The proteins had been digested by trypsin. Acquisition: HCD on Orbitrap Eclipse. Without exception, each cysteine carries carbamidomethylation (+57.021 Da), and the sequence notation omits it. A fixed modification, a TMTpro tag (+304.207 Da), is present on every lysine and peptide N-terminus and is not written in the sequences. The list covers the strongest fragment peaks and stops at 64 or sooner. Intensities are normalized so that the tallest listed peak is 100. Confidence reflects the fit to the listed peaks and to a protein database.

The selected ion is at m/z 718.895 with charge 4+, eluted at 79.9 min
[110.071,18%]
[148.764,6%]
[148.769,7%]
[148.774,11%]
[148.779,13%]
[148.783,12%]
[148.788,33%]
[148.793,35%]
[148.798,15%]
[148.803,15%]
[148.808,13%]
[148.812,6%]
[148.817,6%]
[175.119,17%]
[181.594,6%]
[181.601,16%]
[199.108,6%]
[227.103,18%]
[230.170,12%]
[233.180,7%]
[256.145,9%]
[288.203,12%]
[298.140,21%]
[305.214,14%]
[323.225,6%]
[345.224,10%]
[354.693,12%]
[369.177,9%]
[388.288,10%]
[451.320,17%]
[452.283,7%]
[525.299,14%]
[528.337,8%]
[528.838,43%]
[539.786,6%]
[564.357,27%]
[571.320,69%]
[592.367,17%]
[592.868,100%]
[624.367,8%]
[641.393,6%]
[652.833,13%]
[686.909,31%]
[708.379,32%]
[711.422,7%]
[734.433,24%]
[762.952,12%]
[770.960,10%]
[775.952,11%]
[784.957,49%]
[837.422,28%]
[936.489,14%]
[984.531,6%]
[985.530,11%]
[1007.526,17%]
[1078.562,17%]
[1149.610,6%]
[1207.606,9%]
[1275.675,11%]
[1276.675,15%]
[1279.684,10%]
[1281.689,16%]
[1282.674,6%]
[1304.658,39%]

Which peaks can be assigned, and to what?
y1 +R 175.119 | y3 +AV 345.224 | y5 +PE 571.320 | y6 +H 708.379 | y6²⁺ 354.693 | y7 +E 837.422 | y8 +V 936.489 | y9 +A 1007.526 | y10 +A 1078.562 | y10²⁺ 539.786 | y11 +E 1207.606 | y12 +P 1304.658 | y12²⁺ 652.833 | b2 +GY 525.299 | b3 +V 624.367 | b4²⁺ +K 528.838 | b5²⁺ +A 564.357 | b6²⁺ +G 592.868 | b7²⁺ +P 641.393 | b8²⁺ +W 734.433 | b9²⁺ +T 784.957 | b9-H2O²⁺ 775.952 | int(TP) 199.108 | int(PE) 227.103 | int(PEA) 298.140 | int(PEAA) 369.177 | H immonium 110.071 | cleaved tag 305.214

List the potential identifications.
GYVKAGPWTPEAAVEHPEAVR, 99%

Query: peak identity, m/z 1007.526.
The peak at m/z 1007.526 is assigned to y9, which represents the last 9 residues (AVEHPEAVR), charge 1+.

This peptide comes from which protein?
Betaine--homocysteine S-methyltransferase 1 (Bhmt, O35490), residues 37 to 57; it is shared, with other genes numbering 1.

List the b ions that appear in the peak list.
b2, b3, b4, b5, b6, b7, b8 and b9.